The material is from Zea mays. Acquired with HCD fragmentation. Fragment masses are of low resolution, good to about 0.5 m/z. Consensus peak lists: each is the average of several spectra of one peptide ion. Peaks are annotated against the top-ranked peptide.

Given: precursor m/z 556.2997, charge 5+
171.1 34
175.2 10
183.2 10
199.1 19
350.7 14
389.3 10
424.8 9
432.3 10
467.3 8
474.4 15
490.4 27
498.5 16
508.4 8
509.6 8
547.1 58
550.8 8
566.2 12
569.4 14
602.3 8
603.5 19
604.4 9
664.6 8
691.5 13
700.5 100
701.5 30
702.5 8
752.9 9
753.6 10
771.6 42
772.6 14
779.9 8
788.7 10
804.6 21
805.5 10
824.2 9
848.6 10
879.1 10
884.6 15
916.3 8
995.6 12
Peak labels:
175.2	y1
389.3	y3
490.4	y4
603.5	y5
700.5	y6
771.6	y7
884.6	y8
752.9	y14(2+)
788.7	y15(2+)
824.2	y16(2+)
916.3	y18(2+)
691.5	y21(3+)
199.1	b2
848.6	b9
424.8	b9(2+)
474.4	b10(2+)
879.1	b19(2+)
171.1	a2
604.4	y5 isotope
701.5	y6 isotope
772.6	y7 isotope
Potential peptides:
- PTPTHTAAAVALAAHDSSGHLAPLTITR (confidence 99%)
Monoisotopic mass: 2776.4620 Da
Bond coverage: 15 of 27